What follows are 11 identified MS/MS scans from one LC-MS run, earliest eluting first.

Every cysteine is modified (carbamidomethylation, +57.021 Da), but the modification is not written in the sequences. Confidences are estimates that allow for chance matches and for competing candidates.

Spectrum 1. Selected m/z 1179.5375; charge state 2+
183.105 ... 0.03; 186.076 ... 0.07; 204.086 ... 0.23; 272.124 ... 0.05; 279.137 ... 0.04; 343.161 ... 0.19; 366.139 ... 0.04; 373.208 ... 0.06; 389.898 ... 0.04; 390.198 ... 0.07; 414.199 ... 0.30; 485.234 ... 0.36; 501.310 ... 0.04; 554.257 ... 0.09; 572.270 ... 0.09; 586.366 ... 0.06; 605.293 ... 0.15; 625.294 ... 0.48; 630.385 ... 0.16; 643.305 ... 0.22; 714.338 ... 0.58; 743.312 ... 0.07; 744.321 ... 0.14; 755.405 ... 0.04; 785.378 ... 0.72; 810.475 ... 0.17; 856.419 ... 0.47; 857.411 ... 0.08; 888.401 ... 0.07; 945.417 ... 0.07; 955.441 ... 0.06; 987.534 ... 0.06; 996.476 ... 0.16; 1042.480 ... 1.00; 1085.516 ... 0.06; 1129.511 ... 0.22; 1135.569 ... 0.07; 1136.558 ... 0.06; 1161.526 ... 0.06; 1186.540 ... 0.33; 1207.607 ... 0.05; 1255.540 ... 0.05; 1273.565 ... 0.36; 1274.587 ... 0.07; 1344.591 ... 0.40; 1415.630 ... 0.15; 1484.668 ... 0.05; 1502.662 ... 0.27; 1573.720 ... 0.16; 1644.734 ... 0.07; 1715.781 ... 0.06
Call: [+42.0106]-ASAAAASAAAASAASGSPGPGEGSAGGEK
ID confidence: 0.99
Alternative assignments: nothing close
Modifications: acetylation on the N-terminus; Neutral mass: 2357.060 Da
Peak identities:
- y4, 390.198
- y7, 605.293
- y10, 888.401
- y11, 945.417
- y12, 1042.480
- y13, 1129.511
- y14, 1186.540
- y15, 1273.565
- y16, 1344.591
- y17, 1415.630
- y18, 1502.662
- y19, 1573.720
- y20, 1644.734
- y21, 1715.781
- b3, 272.124
- b4, 343.161
- b5, 414.199
- b6, 485.234
- b7, 572.270
- b8, 643.305
- b9, 714.338
- b10, 785.378
- b11, 856.419
- b14, 1085.516
- y15-H2O, 1255.540
- y18-H2O, 1484.668
- y18-NH3(2+), 743.312
- b7-H2O, 554.257
- b8-H2O, 625.294
- b13-H2O, 996.476

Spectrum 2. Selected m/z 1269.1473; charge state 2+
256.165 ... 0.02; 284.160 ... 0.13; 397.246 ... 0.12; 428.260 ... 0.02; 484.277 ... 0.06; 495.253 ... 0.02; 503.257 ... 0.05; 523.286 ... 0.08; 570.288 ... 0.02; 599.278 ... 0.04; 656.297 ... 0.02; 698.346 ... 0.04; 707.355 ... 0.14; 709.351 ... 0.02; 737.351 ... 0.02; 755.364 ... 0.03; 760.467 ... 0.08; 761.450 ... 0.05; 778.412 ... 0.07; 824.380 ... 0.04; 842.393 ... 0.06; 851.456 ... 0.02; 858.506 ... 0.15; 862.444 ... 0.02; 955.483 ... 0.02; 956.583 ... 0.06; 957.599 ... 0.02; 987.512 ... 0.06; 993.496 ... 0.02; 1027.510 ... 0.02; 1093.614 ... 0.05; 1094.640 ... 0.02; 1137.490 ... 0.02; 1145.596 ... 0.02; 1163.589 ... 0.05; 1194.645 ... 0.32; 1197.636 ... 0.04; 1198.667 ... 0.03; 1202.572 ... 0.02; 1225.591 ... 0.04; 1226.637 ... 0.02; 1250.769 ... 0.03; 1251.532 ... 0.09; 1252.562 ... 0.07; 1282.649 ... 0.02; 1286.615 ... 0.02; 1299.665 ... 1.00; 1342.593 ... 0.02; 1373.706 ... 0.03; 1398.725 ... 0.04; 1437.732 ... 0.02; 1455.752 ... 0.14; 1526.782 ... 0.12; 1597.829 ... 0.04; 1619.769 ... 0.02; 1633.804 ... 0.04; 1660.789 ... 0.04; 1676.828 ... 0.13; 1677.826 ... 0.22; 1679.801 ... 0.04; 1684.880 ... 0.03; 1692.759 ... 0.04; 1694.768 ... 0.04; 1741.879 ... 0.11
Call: [+42.0106]-AAVLSGPSAGSAAGVPGGTGGLSAVSSGPR
ID confidence: 0.90
Alternative assignments: nothing close
Modifications: acetylation on the N-terminus; Neutral mass: 2536.280 Da
Peak identities:
- y5, 503.257
- y11, 987.512
- y13, 1145.596
- y15, 1299.665
- y16, 1398.725
- y17, 1455.752
- y18, 1526.782
- y19, 1597.829
- y20, 1684.880
- y21, 1741.879
- y25(2+), 1027.510
- b3, 284.160
- b4, 397.246
- b5, 484.277
- y15-NH3, 1282.649
- y17-H2O, 1437.732
- y21-H2O(2+), 862.444
- b6-H2O, 523.286
- b9-H2O, 778.412
- b12-H2O, 993.496
- a3, 256.165

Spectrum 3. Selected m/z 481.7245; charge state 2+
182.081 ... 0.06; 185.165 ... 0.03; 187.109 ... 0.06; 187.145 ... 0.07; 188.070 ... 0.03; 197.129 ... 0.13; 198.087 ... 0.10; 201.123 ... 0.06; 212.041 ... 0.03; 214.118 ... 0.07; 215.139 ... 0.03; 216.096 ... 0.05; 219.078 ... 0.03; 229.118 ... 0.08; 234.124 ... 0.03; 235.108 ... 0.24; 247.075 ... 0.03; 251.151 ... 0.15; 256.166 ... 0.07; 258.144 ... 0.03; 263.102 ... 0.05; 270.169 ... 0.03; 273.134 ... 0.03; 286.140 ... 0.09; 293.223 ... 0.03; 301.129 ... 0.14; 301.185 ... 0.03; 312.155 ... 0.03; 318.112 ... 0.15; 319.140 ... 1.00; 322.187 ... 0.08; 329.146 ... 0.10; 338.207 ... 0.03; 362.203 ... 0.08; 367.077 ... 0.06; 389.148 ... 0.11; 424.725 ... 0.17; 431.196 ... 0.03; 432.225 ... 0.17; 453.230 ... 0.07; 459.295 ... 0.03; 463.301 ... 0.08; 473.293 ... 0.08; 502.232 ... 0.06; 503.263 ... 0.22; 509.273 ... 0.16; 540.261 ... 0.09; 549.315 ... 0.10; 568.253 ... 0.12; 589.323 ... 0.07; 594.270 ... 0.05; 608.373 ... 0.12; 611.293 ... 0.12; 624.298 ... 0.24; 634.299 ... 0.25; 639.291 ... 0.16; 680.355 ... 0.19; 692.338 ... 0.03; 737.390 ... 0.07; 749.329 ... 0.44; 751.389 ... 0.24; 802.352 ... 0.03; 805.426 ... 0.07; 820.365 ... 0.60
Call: [+43.0058]-VADMALHY
ID confidence: 0.99
Alternative assignments: nothing close
Modifications: carbamylation on the N-terminus; Neutral mass: 961.434 Da
Peak identities:
- y1, 182.081
- y2, 319.140
- y3, 432.225
- y4, 503.263
- y5, 634.299
- y6, 749.329
- y7, 820.365
- b2, 214.118
- b3, 329.146
- y2-H2O, 301.129
- y7-H2O, 802.352
- int(ADM), 318.112
- int(ALH), 322.187
- int(ADMA), 389.148
- int(DMAL), 431.196
- int(MALH), 453.230

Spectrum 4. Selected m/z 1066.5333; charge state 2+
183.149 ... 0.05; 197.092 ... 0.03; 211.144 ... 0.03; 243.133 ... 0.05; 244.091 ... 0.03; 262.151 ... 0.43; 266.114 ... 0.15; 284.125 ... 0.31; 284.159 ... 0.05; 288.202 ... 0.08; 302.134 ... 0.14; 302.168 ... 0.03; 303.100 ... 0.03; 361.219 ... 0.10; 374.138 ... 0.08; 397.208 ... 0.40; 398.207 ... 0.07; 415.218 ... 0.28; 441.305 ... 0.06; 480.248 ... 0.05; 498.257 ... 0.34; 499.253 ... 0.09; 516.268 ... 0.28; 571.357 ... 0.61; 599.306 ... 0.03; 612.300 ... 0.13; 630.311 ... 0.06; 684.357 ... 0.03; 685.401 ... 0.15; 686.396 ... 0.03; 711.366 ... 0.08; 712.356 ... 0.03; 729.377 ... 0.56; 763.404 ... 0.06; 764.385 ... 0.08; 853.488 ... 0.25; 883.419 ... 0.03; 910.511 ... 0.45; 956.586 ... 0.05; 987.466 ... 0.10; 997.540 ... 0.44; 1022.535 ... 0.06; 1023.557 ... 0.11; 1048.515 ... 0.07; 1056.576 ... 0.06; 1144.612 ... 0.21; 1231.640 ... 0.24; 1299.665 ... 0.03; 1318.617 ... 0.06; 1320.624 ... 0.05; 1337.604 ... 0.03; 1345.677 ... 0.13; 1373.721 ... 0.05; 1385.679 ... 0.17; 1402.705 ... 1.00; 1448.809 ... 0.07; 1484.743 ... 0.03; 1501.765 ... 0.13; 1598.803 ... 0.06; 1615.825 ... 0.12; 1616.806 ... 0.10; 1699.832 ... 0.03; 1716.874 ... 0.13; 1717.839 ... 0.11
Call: [+43.0058]-ATSLTNVGNSFSGPANPLVSR
ID confidence: 0.90
Alternative assignments: nothing close
Modifications: carbamylation on the N-terminus; Neutral mass: 2131.052 Da
Peak identities:
- y2, 262.151
- y3, 361.219
- y5, 571.357
- y6, 685.401
- y8, 853.488
- y9, 910.511
- y10, 997.540
- y11, 1144.612
- y12, 1231.640
- y13, 1345.677
- y14, 1402.705
- y15, 1501.765
- y16, 1615.825
- y17, 1716.874
- y14-NH3, 1385.679
- y15-NH3, 1484.743
- y16-NH3, 1598.803
- y17-NH3, 1699.832
- b4-H2O, 398.207
- b5-H2O, 499.253
- b7-H2O, 712.356
- b9-H2O, 883.419
- int(PL-CO), 183.149
- int(PL), 211.144

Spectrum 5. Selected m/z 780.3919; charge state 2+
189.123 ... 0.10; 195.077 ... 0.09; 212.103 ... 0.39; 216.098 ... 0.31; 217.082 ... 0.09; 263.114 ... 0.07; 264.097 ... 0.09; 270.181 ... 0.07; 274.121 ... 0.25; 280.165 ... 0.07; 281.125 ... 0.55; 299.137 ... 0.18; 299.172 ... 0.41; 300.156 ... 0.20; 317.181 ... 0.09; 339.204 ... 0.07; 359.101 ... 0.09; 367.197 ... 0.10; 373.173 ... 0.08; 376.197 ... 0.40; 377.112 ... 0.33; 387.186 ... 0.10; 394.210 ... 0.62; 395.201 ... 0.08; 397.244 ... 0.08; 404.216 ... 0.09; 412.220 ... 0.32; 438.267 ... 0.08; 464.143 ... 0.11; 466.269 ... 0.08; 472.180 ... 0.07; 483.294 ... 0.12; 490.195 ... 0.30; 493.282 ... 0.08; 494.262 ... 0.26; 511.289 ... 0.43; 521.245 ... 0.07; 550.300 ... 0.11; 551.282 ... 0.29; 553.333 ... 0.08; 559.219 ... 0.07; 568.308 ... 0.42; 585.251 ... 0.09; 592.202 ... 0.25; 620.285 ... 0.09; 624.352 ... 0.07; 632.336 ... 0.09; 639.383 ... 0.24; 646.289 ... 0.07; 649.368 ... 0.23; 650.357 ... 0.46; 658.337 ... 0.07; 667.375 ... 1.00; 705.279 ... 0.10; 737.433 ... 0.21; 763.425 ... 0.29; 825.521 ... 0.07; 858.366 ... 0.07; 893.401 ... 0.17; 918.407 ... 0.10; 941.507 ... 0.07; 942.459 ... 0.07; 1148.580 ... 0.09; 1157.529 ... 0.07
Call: NPSIVGVLCTDSQGL
ID confidence: 0.99
Alternative assignments: nothing close
Modifications: only the fixed ones; Neutral mass: 1558.769 Da
Peak identities:
- y2, 189.123
- y3, 317.181
- y4, 404.216
- y6, 620.285
- y8, 893.401
- y11, 1148.580
- b2, 212.103
- b3, 299.137
- b4, 412.220
- b5, 511.289
- b6, 568.308
- b7, 667.375
- y3-H2O, 299.172
- y3-NH3, 300.156
- y4-NH3, 387.186
- b2-NH3, 195.077
- b3-H2O, 281.125
- b4-H2O, 394.210
- b5-H2O, 493.282
- b5-NH3, 494.262
- b6-H2O, 550.300
- b6-NH3, 551.282
- b7-H2O, 649.368
- b7-NH3, 650.357
- b8-NH3, 763.425
- a5, 483.294
- a7, 639.383
- int(SQ), 216.098
- int(TD), 217.082
- int(IVG), 270.181
- int(LC), 274.121
- int(CTD-H2O), 359.101
- int(CTD), 377.112
- int(PSIV), 397.244
- int(CTDS), 464.143
- int(LCTD), 490.195
- int(PSIVGV), 553.333

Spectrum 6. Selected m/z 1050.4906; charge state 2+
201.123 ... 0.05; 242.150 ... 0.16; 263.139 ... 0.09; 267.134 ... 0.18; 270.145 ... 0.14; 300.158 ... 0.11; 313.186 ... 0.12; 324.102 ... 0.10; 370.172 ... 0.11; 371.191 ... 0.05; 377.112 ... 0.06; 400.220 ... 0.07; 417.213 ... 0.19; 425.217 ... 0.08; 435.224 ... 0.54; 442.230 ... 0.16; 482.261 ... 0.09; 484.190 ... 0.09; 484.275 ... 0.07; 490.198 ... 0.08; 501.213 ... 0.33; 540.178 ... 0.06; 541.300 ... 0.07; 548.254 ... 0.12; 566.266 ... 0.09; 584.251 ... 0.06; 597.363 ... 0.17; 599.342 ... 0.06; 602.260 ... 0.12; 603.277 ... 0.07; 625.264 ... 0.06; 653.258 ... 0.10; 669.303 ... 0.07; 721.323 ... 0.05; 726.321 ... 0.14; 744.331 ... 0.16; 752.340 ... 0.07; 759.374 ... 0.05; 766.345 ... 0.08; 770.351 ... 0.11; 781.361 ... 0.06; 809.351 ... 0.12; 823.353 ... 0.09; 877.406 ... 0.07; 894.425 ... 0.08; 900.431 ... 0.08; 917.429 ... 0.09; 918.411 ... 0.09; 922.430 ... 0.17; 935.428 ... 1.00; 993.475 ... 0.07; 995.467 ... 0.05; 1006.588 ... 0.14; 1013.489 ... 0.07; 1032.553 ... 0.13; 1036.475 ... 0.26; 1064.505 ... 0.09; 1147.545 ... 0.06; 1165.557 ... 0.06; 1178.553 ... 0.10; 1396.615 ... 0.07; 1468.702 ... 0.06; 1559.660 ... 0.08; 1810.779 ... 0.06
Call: YCSEILGVAATPGTNMPATF
ID confidence: 0.99
Alternative assignments: nothing close
Modifications: only the fixed ones; Neutral mass: 2098.967 Da
Peak identities:
- y2, 267.134
- y4, 435.224
- y5, 566.266
- y7, 781.361
- y9, 935.428
- y10, 1036.475
- y12, 1178.553
- b2, 324.102
- b4, 540.178
- b5, 653.258
- b6, 766.345
- b8, 922.430
- b9, 993.475
- b10, 1064.505
- b11, 1165.557
- y4-H2O, 417.213
- y5-H2O, 548.254
- y9-H2O, 917.429
- y9-NH3, 918.411
- b11-H2O, 1147.545
- a5, 625.264
- int(VAA), 242.150
- int(ATP), 270.145
- int(PGTN), 370.172
- int(CSE), 377.112
- int(CSEI), 490.198
- int(PGTNM), 501.213

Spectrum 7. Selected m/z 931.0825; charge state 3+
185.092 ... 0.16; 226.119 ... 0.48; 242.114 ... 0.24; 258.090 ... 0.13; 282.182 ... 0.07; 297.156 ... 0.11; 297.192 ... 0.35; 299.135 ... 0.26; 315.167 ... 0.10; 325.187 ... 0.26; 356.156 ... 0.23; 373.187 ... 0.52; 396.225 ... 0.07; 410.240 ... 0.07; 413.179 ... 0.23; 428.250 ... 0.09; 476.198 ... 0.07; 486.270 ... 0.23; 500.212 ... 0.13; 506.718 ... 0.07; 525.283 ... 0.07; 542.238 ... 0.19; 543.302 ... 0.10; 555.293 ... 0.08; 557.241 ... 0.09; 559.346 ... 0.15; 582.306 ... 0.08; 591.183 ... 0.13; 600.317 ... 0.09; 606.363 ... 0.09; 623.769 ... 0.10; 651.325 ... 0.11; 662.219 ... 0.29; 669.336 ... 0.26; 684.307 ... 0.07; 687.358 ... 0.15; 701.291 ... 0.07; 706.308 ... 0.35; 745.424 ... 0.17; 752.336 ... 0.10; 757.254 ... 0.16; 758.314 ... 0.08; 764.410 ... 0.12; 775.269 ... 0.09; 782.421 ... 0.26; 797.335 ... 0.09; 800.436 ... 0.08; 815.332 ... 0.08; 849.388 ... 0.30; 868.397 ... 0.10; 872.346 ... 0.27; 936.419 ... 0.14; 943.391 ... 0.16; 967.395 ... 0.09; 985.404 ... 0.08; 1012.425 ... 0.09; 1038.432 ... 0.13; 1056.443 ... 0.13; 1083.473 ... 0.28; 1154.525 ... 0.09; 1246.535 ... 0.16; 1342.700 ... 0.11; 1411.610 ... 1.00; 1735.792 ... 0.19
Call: [+42.0106]-AAGGGGSCDPLAPAGVPCAFSPHSQAYF
ID confidence: 0.99
Alternative assignments: nothing close
Modifications: acetylation on the N-terminus; Neutral mass: 2790.226 Da
Peak identities:
- y6, 752.336
- y7, 849.388
- y8, 936.419
- y10, 1154.525
- y12, 1411.610
- y12(2+), 706.308
- y16, 1735.792
- y16(2+), 868.397
- b2, 185.092
- b3, 242.114
- b4, 299.135
- b5, 356.156
- b6, 413.179
- b7, 500.212
- b9, 775.269
- b11, 985.404
- b12, 1056.443
- b9-H2O, 757.254
- b11-H2O, 967.395
- b12-H2O, 1038.432
- int(PAG), 226.119
- int(PC), 258.090
- int(PLA), 282.182
- int(APAG), 297.156
- int(PAGV), 325.187
- int(PCAF), 476.198
- int(PHSQAY), 684.307

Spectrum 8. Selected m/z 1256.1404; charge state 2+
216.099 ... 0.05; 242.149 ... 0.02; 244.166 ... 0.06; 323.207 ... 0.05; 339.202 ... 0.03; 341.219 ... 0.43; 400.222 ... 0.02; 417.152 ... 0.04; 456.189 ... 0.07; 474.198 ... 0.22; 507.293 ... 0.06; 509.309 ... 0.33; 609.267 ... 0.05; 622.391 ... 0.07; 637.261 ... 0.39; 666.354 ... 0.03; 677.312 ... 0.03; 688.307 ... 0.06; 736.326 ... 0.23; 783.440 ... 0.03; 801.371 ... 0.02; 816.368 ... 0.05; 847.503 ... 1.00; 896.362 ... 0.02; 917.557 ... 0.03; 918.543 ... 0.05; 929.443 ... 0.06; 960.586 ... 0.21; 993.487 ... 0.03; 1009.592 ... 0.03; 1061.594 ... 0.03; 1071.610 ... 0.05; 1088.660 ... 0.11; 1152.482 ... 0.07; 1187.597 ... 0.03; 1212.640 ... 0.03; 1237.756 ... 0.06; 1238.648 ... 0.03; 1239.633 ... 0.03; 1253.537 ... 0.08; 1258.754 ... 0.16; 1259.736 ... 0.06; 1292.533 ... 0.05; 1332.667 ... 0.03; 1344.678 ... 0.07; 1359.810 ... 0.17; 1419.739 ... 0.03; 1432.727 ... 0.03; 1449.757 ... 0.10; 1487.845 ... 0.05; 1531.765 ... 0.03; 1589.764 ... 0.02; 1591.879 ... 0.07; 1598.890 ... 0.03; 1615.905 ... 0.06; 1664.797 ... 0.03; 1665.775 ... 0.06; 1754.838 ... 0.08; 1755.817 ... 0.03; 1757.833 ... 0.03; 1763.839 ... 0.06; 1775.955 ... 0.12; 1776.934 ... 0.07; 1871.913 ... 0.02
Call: [-17.0265]-QFSQYVCQQTGLQIPQLPAPPK
ID confidence: 0.99
Alternative assignments: nothing close
Modifications: cyclisation to pyroglutamate on the N-terminus; Neutral mass: 2510.266 Da
Peak identities:
- y2, 244.166
- y3, 341.219
- y5, 509.309
- y6, 622.391
- y8, 847.503
- y9, 960.586
- y10, 1088.660
- y12, 1258.754
- y13, 1359.810
- y14, 1487.845
- y15, 1615.905
- y16, 1775.955
- b4, 474.198
- b5, 637.261
- b6, 736.326
- b7, 896.362
- b9, 1152.482
- b10, 1253.537
- b14, 1664.797
- y3-H2O, 323.207
- y10-NH3, 1071.610
- y15-NH3, 1598.890
- b4-H2O, 456.189
- b11-H2O, 1292.533
- a5, 609.267
- int(SQ), 216.099
- int(LQ), 242.149
- int(QIP), 339.202
- int(QTGL), 400.222
- int(CQQ), 417.152
- int(PQLPA), 507.293

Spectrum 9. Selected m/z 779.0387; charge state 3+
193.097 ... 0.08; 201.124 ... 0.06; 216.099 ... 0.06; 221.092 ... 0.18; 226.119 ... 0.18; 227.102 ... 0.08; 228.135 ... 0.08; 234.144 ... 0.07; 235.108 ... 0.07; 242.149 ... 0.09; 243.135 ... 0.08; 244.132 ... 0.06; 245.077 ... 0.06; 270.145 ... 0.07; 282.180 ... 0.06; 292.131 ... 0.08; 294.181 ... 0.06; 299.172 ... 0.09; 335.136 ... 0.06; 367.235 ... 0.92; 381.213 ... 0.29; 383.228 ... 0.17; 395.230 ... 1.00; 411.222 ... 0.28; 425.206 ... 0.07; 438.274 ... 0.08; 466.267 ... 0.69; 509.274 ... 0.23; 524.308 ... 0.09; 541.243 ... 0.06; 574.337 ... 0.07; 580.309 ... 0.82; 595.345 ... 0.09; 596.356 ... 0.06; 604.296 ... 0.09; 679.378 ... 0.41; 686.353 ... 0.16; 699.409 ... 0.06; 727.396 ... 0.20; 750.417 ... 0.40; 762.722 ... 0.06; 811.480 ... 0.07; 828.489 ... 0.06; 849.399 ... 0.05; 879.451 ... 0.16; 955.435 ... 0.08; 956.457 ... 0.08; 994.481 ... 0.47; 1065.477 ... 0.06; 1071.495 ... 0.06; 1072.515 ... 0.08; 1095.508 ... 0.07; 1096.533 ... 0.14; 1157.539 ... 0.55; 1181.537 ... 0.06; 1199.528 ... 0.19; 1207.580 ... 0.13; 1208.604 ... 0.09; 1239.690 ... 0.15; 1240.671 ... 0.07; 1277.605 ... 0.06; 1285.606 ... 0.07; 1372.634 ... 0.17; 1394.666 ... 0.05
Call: [-17.0265]-QLGLAYGYNSQYDEAVAQFSK
ID confidence: 0.99
Alternative assignments: nothing close
Modifications: cyclisation to pyroglutamate on the N-terminus; Neutral mass: 2334.094 Da
Peak identities:
- y2, 234.144
- y3, 381.213
- y4, 509.274
- y5, 580.309
- y6, 679.378
- y7, 750.417
- y8, 879.451
- y9, 994.481
- y10, 1157.539
- y11, 1285.606
- y12, 1372.634
- b4, 395.230
- b5, 466.267
- b7, 686.353
- b8, 849.399
- a4, 367.235
- a5, 438.274
- int(YG-CO), 193.097
- int(SQ), 216.099
- int(YG), 221.092
- int(AY), 235.108
- int(GLA), 242.149
- int(DE), 245.077
- int(QY), 292.131
- int(VAQ), 299.172
- int(GYN), 335.136

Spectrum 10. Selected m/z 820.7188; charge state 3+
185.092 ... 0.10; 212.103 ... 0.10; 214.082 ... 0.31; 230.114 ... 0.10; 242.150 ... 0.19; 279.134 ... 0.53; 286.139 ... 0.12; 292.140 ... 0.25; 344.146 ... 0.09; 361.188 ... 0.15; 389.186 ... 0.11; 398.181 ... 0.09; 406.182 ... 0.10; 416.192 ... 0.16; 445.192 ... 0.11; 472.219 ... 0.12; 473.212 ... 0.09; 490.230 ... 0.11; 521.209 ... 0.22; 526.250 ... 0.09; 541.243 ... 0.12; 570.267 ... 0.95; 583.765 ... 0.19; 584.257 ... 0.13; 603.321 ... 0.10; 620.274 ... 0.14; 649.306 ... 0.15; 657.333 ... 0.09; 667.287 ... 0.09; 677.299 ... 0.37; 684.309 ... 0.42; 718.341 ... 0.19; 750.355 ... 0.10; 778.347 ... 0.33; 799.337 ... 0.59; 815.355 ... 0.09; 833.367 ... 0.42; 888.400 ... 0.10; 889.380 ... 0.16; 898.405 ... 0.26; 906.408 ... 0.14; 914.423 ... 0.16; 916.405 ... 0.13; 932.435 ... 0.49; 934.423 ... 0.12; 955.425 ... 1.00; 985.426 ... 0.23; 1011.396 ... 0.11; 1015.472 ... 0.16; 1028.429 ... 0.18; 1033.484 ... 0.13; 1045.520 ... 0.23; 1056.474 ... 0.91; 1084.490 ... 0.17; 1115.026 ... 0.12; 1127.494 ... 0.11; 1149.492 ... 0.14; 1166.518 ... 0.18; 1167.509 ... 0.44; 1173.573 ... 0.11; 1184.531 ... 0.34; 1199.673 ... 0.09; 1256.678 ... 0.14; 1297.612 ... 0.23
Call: [+43.0058]-STPSGFTLDDVIQTGVDNPGHPY
ID confidence: 0.99
Alternative assignments: nothing close
Modifications: carbamylation on the N-terminus; Neutral mass: 2459.135 Da
Peak identities:
- y2, 279.134
- y3, 416.192
- y4, 473.212
- y5, 570.267
- y6, 684.309
- y7, 799.337
- y8, 898.405
- y9, 955.425
- y10, 1056.474
- y11, 1184.531
- y12, 1297.612
- y12(2+), 649.306
- y21(2+), 1115.026
- y3-H2O, 398.181
- y6-NH3, 667.287
- y11-H2O, 1166.518
- y11-NH3, 1167.509
- y11-H2O(2+), 583.765
- y11-NH3(2+), 584.257
- b2-H2O, 214.082
- int(PS), 185.092
- int(NP), 212.103
- int(QT), 230.114
- int(IQ), 242.150
- int(TPS), 286.139
- int(PGH), 292.140
- int(LDD), 344.146
- int(NPGH), 406.182
- int(TLDD), 445.192
- int(PSGFT), 490.230

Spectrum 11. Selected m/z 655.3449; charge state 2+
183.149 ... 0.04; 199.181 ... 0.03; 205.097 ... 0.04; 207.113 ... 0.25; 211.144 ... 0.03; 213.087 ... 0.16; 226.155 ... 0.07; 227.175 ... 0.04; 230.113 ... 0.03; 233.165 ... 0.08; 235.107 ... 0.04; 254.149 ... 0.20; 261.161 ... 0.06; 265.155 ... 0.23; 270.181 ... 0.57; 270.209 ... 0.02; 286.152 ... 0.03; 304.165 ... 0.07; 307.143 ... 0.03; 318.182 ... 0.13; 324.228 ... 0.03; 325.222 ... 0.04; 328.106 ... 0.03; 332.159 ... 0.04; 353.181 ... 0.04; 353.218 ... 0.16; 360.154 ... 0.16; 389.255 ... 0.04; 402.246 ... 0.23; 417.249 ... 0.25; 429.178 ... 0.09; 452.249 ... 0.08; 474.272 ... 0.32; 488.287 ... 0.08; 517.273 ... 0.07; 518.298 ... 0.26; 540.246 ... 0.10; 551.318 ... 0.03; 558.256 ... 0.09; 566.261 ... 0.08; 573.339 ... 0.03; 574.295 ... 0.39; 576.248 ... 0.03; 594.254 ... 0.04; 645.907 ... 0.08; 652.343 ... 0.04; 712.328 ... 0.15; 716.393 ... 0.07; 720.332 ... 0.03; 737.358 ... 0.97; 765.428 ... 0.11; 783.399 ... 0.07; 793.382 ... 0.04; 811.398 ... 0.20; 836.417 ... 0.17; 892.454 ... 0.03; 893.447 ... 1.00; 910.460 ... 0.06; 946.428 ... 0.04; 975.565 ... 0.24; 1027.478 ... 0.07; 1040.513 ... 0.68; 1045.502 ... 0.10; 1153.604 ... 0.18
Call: [+43.0058]-ILFGVYGDVQR
ID confidence: 0.99
Alternative assignments: nothing close
Modifications: carbamylation on the N-terminus; Neutral mass: 1308.675 Da
Peak identities:
- y3, 402.246
- y4, 517.273
- y5, 574.295
- y6, 737.358
- y8, 893.447
- y9, 1040.513
- y10, 1153.604
- b2, 270.181
- b3, 417.249
- b4, 474.272
- b5, 573.339
- y2-NH3, 286.152
- y6-NH3, 720.332
- a3, 389.255
- int(FG), 205.097
- int(LF-CO), 233.165
- int(LF), 261.161
- int(FGV), 304.165
- int(LFG), 318.182

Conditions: Origin (species): Homo sapiens. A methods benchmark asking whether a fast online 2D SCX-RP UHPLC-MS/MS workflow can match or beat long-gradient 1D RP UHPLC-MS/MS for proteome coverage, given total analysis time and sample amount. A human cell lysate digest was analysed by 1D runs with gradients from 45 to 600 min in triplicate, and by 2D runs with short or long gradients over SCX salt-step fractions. Fragmentation was carried out by HCD.